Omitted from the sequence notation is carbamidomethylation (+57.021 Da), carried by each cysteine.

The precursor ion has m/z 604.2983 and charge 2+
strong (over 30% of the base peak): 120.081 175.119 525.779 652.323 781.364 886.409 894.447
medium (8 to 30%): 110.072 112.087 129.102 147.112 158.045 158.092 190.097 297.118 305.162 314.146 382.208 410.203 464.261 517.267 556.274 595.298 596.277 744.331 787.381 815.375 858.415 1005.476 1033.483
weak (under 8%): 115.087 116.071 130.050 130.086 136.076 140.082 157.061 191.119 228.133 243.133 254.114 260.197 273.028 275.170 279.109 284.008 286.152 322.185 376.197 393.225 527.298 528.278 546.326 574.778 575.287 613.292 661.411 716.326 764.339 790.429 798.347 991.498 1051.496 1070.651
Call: [+42.0106]-DRLEGMAAFR (0.99)
PTMs: acetylation on the N-terminus | Monoisotopic mass: 1206.5815 Da | Share of listed intensity explained: 80% | Source protein: Enoyl-CoA hydratase domain-containing protein 2, mitochondrial (ECHDC2, Q86YB7) | Neutral mass: 1206.582 Da | Residues the ladder does not order: none
Ion assignments: Imm-R-NH3 at 112.087; Imm-F at 120.081; a1 at 130.050; b1 at 158.045; y1-NH3 at 158.092; y1 at 175.119; internal-LE at 243.133; a2 at 286.152; b2-NH3 at 297.118; y2-NH3 at 305.162; b2 at 314.146; y2 at 322.185; y3-NH3 at 376.197; y3 at 393.225; b3-NH3 at 410.203; y4 at 464.261; y9-NH3^2 at 517.267; y9^2 at 525.779; a4 at 528.278; b4 at 556.274; y5 at 595.298; b5 at 613.292; y6 at 652.323; b6 at 744.331; y7-NH3 at 764.339; y7 at 781.364; a7 at 787.381; b7-NH3 at 798.347; b7 at 815.375; a8 at 858.415; b8 at 886.409; y8 at 894.447; a9 at 1005.476; b9 at 1033.483

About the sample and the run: Sample source (organism): Homo sapiens. The peptides come from proteins digested with trypsin. Which fragmentation method? HCD.